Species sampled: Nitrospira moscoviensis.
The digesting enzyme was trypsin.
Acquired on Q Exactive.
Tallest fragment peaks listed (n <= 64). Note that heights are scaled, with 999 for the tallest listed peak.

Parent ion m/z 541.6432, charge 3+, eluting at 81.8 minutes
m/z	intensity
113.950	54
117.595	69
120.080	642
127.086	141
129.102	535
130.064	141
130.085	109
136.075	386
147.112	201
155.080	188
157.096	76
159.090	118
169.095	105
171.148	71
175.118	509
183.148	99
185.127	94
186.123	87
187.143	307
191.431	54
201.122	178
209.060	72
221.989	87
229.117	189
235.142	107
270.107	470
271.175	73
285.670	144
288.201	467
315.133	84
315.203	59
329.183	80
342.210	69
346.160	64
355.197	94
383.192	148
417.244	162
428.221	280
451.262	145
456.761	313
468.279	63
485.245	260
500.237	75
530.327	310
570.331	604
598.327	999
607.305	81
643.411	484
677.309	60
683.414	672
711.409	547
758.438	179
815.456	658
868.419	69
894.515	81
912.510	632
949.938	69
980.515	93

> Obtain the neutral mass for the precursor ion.
Computed: 1621.908 Da. Method: (m/z − 1.00728) × 3.

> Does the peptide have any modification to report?
No modifications to list.

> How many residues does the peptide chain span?
The peptide has 15 residues.

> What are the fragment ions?
175.118 -> y1, 288.201 -> y2, 417.244 -> y3, 530.327 -> y4, 643.411 -> y5, 758.438 -> y6, 815.456 -> y7, 912.510 -> y8, 456.761 -> y8^2, 428.221 -> b4, 485.245 -> b5, 598.327 -> b6, 711.409 -> b7, 980.515 -> b10, 271.175 -> y2-NH3, 570.331 -> a6, 683.414 -> a7, 127.086 -> internal PG-CO, 155.080 -> internal PG, 201.122 -> internal DL-CO, 229.117 -> internal DL, 270.107 -> internal PGD, 383.192 -> internal LPGD

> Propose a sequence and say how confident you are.
1. GRVDGLLPGDLLELR, 99%

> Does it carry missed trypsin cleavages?
Yes, 1: after R2.

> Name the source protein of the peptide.
OmpA-like domain-containing protein (NITMOv2_0169, A0A0K2G6X2), residues 195 to 209.

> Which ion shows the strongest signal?
The peak at m/z 598.327 belongs to b6, i.e. the first 6 residues (GRVDGL), charge 1+.